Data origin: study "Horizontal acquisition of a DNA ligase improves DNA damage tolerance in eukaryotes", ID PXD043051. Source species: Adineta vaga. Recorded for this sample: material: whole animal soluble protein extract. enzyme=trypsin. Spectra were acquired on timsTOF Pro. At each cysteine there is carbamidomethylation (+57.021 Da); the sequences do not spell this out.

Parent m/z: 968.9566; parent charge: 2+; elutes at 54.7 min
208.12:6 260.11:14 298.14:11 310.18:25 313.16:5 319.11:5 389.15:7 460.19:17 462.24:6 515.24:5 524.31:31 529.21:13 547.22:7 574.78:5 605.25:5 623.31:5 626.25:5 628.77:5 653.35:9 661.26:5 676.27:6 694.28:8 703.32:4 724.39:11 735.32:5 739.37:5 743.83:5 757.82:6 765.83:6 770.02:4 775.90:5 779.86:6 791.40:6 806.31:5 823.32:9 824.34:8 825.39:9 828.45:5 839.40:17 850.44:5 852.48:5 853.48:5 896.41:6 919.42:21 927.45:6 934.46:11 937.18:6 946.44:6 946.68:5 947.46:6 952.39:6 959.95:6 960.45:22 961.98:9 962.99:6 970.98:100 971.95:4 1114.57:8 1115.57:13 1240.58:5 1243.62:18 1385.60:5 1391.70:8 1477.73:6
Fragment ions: 310.18 (y2 +YK), 524.31 (y4 +TL), 653.35 (y5 +E), 724.39 (y6 +A), 852.48 (y7 +K), 1114.57 (y9 +FD), 1243.62 (y10 +E), 1477.73 (y12 +SF), 739.37 (y12++), 839.40 (y14++ +EA), 919.42 (y15++ +C), 260.11 (b2 +VC), 389.15 (b3 +E), 460.19 (b4 +A), 547.22 (b5 +S), 694.28 (b6 +F), 823.32 (b7 +E), 757.82 (b13++), 529.21 (b5-H2O), 676.27 (b6-H2O), 952.39 (b8-H2O), 959.95 (precursor-H2O++), 960.45 (precursor-NH3++), 462.24 (internal-FDKA), 853.48 (y7 M+1)
Peptide: VCEASFEFDKAETLYK (almost certain)
Theoretical neutral mass: 1935.8924 Da; Explained intensity: 47%; Bond coverage: 13 of 15; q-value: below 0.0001